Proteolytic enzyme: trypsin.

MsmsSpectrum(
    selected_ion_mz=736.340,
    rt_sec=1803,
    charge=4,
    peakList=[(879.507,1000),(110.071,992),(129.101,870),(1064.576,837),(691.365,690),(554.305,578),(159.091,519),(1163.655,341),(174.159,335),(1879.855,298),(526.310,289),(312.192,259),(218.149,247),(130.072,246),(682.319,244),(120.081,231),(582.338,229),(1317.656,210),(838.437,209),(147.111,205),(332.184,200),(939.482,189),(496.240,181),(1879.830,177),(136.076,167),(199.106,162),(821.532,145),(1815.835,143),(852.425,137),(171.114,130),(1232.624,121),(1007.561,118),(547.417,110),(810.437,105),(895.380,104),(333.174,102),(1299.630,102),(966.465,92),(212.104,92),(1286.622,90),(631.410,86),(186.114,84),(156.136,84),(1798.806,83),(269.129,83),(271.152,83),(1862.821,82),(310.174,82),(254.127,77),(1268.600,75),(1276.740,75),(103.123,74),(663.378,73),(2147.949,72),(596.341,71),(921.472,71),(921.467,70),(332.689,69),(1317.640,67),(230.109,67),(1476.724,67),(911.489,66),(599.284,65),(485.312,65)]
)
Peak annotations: 110.071 [imm. H], 129.101 [y1-H2O], 691.365 [b6], 554.305 [b5], 159.091 [imm. W], 526.310 [a5], 218.149 [y2], 682.319 [y5], 120.081 [imm. F], 838.437 [b7], 147.111 [y1], 939.482 [b8], 496.240 [y4], 1879.830 [b16], 136.076 [imm. Y], 199.106 [internal TP], 1815.835 [b16-CH4SO], 852.425 [y7], 171.114 [internal GL], 810.437 [a7], 333.174 [y3], 1299.630 [b12-H2O], 966.465 [y8], 212.104 [internal PN], 271.152 [b2], 1862.821 [b16-NH3], 254.127 [b2-NH3], 2147.949 [b19], 921.467 [b8-H2O], 1317.640 [b12], 911.489 [a8]
Proposed sequence: NRPSVHFTPSHGWM(ox)NDPNGLWYDAK
Confidence in the match: fairly confident, 85%
Could also be: NRPSVHFTPSHGW(ox)MNDPNGLWYDAK [doubtful, 10%]
Localization is not certain.
Mods: oxidation on M14 | Chemical formula: C132H184N38O38S | Monoisotopic mass: 2941.3354 Da | Share of listed intensity explained: 55% | Bond coverage: 15 of 24 | Precursor neutral mass: 2941.331 Da | Specificity: one end was not made by the enzyme